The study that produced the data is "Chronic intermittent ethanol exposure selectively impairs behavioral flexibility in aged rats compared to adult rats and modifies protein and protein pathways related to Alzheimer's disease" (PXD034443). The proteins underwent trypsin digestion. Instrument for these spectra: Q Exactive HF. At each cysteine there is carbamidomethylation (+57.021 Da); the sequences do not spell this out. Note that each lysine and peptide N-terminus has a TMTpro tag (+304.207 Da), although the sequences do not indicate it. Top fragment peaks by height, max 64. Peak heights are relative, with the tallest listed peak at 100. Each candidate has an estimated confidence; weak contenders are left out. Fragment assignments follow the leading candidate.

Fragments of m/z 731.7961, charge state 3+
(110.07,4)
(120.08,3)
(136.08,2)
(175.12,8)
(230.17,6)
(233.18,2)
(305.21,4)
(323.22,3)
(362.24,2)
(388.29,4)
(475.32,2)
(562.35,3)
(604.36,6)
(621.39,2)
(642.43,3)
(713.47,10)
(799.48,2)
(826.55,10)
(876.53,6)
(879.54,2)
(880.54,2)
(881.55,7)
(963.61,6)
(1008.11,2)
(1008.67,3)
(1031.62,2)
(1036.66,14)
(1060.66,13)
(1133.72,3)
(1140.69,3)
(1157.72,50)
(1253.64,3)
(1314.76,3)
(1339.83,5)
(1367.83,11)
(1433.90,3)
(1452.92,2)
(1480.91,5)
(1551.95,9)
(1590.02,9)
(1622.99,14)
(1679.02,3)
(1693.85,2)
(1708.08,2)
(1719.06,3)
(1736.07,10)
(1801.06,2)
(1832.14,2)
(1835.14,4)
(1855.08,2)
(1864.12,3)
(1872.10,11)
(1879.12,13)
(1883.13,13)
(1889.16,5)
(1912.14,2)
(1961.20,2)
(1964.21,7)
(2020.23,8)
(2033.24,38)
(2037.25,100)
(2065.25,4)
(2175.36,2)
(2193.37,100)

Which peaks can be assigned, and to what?
175.12: y1 +R, 642.43: y6, 713.47: y7 +A, 826.55: y8 +L, 963.61: y9 +H, 1060.66: y10 +P, 1157.72: y11 +P, 1590.02: y12 +K, 1719.06: y13 +E, 1832.14: y14 +L, 362.24: b1 +G, 475.32: b2 +L, 604.36: b3 +E, 1036.66: b4 +K, 1133.72: b5 +P, 1367.83: b7 +PH, 1480.91: b8 +L, 1551.95: b9 +A, 1622.99: b10 +A, 1736.07: b11 +L, 1835.14: b12 +V, 1140.69: y11-NH3, 1008.67: a4, 1339.83: a7, 1452.92: a8, 1708.08: a11, 2193.37: parent, 110.07: H immonium, 305.21: cleaved tag

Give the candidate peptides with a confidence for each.
GLEKPPHLAALVLAR, probability 0.99

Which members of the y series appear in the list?
y1, y6, y7, y8, y9, y10, y11, y12, y13 and y14.

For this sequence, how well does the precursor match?
The calculated value is m/z 731.7958, and the resulting error is +0.5 ppm.

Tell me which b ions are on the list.
b1, b2, b3, b4, b5, b7, b8, b9, b10, b11 and b12.

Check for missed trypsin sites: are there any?
Count: 0.